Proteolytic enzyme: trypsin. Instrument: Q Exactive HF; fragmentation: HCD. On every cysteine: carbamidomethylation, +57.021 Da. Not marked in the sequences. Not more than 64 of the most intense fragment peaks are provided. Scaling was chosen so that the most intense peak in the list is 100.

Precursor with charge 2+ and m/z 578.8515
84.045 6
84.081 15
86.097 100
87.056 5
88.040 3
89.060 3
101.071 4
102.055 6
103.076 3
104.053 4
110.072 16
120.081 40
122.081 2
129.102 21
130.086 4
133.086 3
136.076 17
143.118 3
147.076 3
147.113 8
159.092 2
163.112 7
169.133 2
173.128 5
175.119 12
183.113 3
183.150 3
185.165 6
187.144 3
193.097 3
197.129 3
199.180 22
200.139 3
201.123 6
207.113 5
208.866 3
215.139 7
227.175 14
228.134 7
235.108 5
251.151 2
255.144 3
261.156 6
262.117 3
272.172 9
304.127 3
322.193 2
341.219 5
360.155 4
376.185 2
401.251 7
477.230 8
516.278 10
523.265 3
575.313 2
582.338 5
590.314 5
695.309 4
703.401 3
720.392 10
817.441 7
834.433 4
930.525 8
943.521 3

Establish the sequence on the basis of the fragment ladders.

At charge 2+, a precursor m/z of 578.8515 gives a neutral mass of 1155.688 Da.

y series | from C-terminus | start H2O + H+ (19.018):
y1 147.113: +128.095 = K
y2 261.156: +114.043 = N
y3 376.185: +115.029 = D
y4 477.230: +101.045 = T
y5 590.314: +113.084 = L/I
y6 703.401: +113.087 = L/I
y7 817.441: +114.040 = N
y8 930.525: +113.084 = L/I
Difference between MH+ and the last y ion: 226.17 = tentatively L/I + L/I

Partial sequence: <226.17>LNLLTDNK. L stands for leucine or isoleucine, which have the same mass.

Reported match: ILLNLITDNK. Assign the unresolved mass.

IL accounts for the 226.17 gap (calc. 226.168).
Peptide mass: 1155.686 Da (calculated).

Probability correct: 0.99
Interpreted peaks:
ion	m/z
imm. L/I	86.10
a2	199.18
y1-18	129.10
imm. K-17	84.08
b2	227.18
y8	930.53
y4	477.23
y1	147.11
y7	817.44
y2	261.16
y5	590.31
LLN internal	341.22
imm. N	87.06
y1-17	130.09
y6	703.40
imm. D	88.04
y3	376.19